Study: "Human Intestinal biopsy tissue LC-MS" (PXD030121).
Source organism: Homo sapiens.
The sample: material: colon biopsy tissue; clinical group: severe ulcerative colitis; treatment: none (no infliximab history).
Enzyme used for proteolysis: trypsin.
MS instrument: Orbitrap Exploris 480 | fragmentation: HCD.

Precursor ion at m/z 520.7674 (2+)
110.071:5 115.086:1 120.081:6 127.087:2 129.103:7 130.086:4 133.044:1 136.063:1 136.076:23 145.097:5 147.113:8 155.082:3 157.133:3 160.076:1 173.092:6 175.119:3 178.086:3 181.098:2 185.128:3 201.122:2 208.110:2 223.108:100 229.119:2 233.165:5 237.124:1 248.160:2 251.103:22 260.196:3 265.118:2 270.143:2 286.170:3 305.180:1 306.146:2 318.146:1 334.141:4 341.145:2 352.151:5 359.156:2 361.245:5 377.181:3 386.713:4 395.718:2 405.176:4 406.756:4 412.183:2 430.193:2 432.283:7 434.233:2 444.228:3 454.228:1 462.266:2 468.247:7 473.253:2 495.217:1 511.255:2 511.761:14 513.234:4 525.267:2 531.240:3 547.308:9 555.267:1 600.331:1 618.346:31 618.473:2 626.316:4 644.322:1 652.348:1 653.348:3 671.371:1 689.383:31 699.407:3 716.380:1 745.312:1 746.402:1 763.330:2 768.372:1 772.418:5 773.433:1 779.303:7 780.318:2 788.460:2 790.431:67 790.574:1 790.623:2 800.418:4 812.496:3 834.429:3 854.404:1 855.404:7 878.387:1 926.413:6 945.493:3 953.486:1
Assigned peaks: 147.113 y1, 260.196 y2, 361.245 y3, 432.283 y4, 547.308 y5, 618.346 y6, 689.383 y7, 790.431 y8, 395.718 y8(2+), 953.486 y9, 251.103 b2, 352.151 b3, 129.103 y1-H2O, 130.086 y1-NH3, 600.331 y6-H2O, 671.371 y7-H2O, 772.418 y8-H2O, 386.713 y8-H2O(2+), 468.247 y9-H2O(2+), 334.141 b3-H2O, 405.176 b4-H2O, 763.330 b8-H2O, 223.108 a2, 511.761 parent-H2O(2+), 145.097 int. TA-CO, 155.082 int. TA-H2O, 173.092 int. TA, 237.124 int. YT-CO, 265.118 int. YT, 359.156 int. TAAD, 136.076 imm. Y
Leading candidate: SYTAADATLK
Certainty: secure, 99%
Mods: none
Chemical formula: C45H73N11O17
Precursor mass error: +1.6 ppm
Explained intensity: 72%
Bond coverage: 9 of 9
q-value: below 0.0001
Protein: Ubiquitin-like modifier-activating enzyme 6 (UBA6, A0AVT1)
Residues: 522-531
Protein's organism: Homo sapiens
Neutral mass: 1039.520 Da